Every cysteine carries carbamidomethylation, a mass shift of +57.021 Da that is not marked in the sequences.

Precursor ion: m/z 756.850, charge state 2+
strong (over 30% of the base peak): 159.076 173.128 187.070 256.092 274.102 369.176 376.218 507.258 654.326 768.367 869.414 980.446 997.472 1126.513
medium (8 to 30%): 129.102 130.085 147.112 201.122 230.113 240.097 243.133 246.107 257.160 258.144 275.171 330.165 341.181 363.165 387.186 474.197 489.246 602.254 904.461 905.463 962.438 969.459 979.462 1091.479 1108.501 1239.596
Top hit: DASLEQTNFMTQK (prob. 99%)
Mods: none | Calculated monoisotopic mass: 1511.6926 Da | Explained intensity: 90% | Bond coverage: 11 of 12 | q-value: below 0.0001 | Protein match: Acriflavin resistance protein (Fjoh_1268, A5FKH7) | Observed mass: 1511.685 Da
Annotated peaks:
129.102  y1-H2O
130.085  y1-NH3
147.112  y1
159.076  a2
173.128  SL-CO internal
187.070  b2
201.122  SL internal
230.113  QT internal
243.133  LE internal
246.107  a3
256.092  b3-H2O
257.160  y2-H2O
258.144  y2-NH3
274.102  b3
275.171  y2
330.165  SLE internal
363.165  TNF internal
369.176  b4-H2O
376.218  y3
387.186  b4
489.246  y4-H2O
507.258  y4
654.326  y5
768.367  y6
869.414  y7
979.462  y8-H2O
980.446  y8-NH3
997.472  y8
1108.501  y9-H2O
1126.513  y9
1239.596  y10

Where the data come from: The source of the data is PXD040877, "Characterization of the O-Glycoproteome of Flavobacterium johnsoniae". Source species: Flavobacterium johnsoniae UW101. Sample conditions: strain: UW101; extract: SDS-PAGE gel bands, trypsin digest. Protease for the digest: trypsin. Instrument for these spectra: Orbitrap Fusion Lumos.